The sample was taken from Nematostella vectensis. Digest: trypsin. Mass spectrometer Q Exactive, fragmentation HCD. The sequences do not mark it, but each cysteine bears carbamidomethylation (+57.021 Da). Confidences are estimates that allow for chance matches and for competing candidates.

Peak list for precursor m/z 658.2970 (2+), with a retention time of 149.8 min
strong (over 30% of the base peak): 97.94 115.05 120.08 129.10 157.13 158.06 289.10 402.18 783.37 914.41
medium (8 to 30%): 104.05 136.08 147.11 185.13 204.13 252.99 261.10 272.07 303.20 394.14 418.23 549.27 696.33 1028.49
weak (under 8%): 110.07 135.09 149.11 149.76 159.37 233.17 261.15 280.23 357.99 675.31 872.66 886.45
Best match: (+43.01)-NMLMSFMDVGK (90%)
Chemical formula: C55H90N14O17S3
Theoretical neutral mass: 1314.5771 Da
Precursor mass error: +1.8 ppm
Bonds covered: 10 of 10
Source protein: ATP synthase subunit gamma (NEMVEDRAFT_v1g239595, A7RNI6)
Protein's organism: Nematostella vectensis
Stretches of unproven order: none
Marked peaks:
104.05 imm(M)
120.08 imm(F)
129.10 y1-H2O
147.11 y1
158.06 b1
204.13 y2
261.10 a2
272.07 b2-NH3
289.10 b2
303.20 y3
394.14 internal-FMD
402.18 b3
418.23 y4
549.27 y5
696.33 y6
783.37 y7
914.41 y8